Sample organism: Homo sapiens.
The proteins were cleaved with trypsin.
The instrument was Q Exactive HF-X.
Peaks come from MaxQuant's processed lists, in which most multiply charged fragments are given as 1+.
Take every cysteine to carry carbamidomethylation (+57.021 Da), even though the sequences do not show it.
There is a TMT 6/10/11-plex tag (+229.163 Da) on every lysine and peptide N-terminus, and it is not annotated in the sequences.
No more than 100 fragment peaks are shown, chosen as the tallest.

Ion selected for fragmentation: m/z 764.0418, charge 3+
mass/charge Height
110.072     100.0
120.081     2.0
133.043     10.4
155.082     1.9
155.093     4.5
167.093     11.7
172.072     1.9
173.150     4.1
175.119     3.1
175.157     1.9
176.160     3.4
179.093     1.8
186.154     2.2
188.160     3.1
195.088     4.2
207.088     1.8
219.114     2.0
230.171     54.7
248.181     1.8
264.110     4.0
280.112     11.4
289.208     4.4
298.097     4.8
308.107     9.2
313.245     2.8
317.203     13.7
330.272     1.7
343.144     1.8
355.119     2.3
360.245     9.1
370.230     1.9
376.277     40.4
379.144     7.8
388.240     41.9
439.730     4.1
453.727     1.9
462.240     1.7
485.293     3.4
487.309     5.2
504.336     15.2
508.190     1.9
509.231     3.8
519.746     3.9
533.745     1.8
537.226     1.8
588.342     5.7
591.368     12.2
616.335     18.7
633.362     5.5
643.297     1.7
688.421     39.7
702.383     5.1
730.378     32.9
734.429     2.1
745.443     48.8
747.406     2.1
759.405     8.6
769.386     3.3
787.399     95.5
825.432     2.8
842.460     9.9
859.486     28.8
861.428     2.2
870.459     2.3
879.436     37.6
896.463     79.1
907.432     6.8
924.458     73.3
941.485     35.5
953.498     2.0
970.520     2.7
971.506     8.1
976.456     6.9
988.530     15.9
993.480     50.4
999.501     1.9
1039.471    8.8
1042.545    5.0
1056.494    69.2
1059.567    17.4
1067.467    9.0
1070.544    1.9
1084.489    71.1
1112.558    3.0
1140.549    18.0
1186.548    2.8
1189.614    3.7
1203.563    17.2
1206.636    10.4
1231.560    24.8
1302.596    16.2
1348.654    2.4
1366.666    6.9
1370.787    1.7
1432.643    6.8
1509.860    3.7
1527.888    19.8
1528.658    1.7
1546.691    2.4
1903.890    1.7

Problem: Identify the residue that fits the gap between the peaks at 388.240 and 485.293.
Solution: Delta = 97.053; match: proline (P) (residue mass 97.053).

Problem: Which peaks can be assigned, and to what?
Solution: 110.072 -> H immonium, 120.081 -> F immonium, 133.043 -> C(cam) immonium, 155.082 -> internal-GP, 167.093 -> internal-GH-CO, 172.072 -> internal-NG, 195.088 -> internal-GH, 219.114 -> internal-FA, 230.171 -> intact tag, 280.112 -> internal-CF-CO, 289.208 -> a1, 298.097 -> internal-HC, 308.107 -> internal-CF, 317.203 -> b1, 343.144 -> internal-PMN, 355.119 -> internal-GHC, 360.245 -> a2, 370.230 -> b2-H2O, 376.277 -> y1, 379.144 -> internal-CFA, 388.240 -> b2, 453.727 -> b7-H2O 2+, 485.293 -> b3, 487.309 -> y2-NH3, 504.336 -> y2, 508.190 -> internal-CFAE, 533.745 -> b8-H2O 2+, 537.226 -> internal-PMNGH, 588.342 -> a4, 591.368 -> y3, 616.335 -> b4, 688.421 -> y4, 702.383 -> a5, 730.378 -> b5, 745.443 -> y5, 759.405 -> a6, 769.386 -> b6-H2O, 787.399 -> b6, 842.460 -> y6-NH3, 859.486 -> y6, 896.463 -> a7, 907.432 -> b7-NH3, 924.458 -> b7, 970.520 -> y7-H2O, 971.506 -> y7-NH3, 988.530 -> y7, 1042.545 -> y8-NH3, 1056.494 -> a8, 1059.567 -> y8, 1067.467 -> b8-NH3, 1084.489 -> b8, 1189.614 -> y9-NH3, 1203.563 -> a9, 1206.636 -> y9, 1231.560 -> b9, 1302.596 -> b10, 1348.654 -> y10-H2O, 1366.666 -> y10, 1528.658 -> b12-NH3

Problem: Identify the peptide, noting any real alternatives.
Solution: SAPMNGHCFAENGPSQK
Confidence: near certain